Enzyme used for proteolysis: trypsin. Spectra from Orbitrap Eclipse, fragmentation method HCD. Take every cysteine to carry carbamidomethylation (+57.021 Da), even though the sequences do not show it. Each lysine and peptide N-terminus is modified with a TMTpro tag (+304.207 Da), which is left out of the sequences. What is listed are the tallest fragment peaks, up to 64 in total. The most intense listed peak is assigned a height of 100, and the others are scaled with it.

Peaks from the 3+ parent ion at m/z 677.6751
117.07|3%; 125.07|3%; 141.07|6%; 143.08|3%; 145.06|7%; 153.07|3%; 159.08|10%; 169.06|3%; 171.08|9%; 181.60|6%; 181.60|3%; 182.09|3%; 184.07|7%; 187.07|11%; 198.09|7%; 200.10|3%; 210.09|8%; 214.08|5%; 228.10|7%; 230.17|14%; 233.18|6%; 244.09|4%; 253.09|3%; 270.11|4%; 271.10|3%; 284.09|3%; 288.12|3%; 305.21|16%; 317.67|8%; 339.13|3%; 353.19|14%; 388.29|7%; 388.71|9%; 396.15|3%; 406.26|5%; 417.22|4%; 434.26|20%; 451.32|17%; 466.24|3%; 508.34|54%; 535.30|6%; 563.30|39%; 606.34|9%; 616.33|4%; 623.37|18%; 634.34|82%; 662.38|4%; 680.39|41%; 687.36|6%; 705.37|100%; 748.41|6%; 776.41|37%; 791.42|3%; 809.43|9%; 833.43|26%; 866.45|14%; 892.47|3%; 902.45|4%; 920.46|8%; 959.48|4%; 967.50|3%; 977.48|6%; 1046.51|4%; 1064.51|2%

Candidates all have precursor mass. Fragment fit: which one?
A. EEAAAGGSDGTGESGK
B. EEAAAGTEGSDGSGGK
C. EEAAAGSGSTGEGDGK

C; EEAAAGSGSTGEGDGK.

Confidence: near certain, 99%
Annotated peaks:
117.07 → int GS-CO
141.07 → int TG-H2O
143.08 → int AA
145.06 → int GS
159.08 → int TG
169.06 → int GE-H2O
187.07 → int GE
200.10 → int AAG
244.09 → int GEG
270.11 → int TGE-H2O
288.12 → int TGE
305.21 → whole tag
406.26 → a1
434.26 → b1
451.32 → y1
508.34 → y2
535.30 → a2
563.30 → b2
606.34 → a3
616.33 → b3-H2O
623.37 → y3
634.34 → b3
662.38 → y4-H2O
680.39 → y4
687.36 → b4-H2O
705.37 → b4
748.41 → a5
776.41 → b5
791.42 → y5-H2O
809.43 → y5
833.43 → b6
866.45 → y6
892.47 → a7
902.45 → b7-H2O
920.46 → b7
959.48 → b8-H2O
967.50 → y7
977.48 → b8
1046.51 → b9-H2O
1064.51 → b9